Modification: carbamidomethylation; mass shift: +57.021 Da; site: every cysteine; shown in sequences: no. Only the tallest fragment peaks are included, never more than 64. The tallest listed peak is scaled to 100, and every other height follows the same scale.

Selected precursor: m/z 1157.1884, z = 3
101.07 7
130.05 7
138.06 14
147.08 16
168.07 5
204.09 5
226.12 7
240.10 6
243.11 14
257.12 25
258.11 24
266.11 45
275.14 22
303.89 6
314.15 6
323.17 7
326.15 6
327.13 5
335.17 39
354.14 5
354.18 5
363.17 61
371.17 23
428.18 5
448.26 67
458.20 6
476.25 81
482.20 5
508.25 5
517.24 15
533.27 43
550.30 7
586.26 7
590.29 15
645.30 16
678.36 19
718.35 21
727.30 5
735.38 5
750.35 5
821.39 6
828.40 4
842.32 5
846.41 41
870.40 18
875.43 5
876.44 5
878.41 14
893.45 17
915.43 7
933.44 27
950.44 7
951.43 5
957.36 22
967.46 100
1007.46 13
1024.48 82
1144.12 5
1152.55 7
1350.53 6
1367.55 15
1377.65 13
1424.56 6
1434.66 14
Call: QGPPLGGQQSQPSAGDGNQDDGPQQGPPQQGGQQQ isolated at M+1 90%
Modifications: none | Calculated mass: 3467.5322 Da | Neutral mass: 3468.543 Da (M+1 peak) | Residues the ladder does not order: Q1-G6, G7-Q8, Q9-D21, P23-Q24, P28-Q29, G31-Q33
Labelled peaks: 101.07 a1, 130.05 y1-NH3, 147.08 y1, 226.12 int QP, 243.11 int NQ, 257.12 y2-H2O, 258.11 y2-NH3, 266.11 b3-NH3, 275.14 y2, 314.15 int GQQ, 323.17 int PPQ, 354.18 int PQQ, 363.17 b4-NH3, 371.17 int GGQQ, 428.18 int PSAGD, 476.25 b5-NH3, 508.25 int PQQGP, 517.24 y5, 533.27 b6-NH3, 550.30 b6, 590.29 b7-NH3, 645.30 y6, 718.35 b8-NH3, 735.38 b8, 846.41 b9-NH3, 870.40 y8, 933.44 b10-NH3, 950.44 y9-NH3, 967.46 y9, 1007.46 y10-NH3, 1024.48 y10, 1152.55 y11, 1377.65 y13, 1434.66 y14

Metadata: Sample species: Homo sapiens. Experimental condition: material: stimulated saliva; extract: LysC and trypsin digest; method: nano-LC C18 reversed phase, Q Exactive HF, top12 DDA HCD. The spectra were recorded with HCD fragmentation.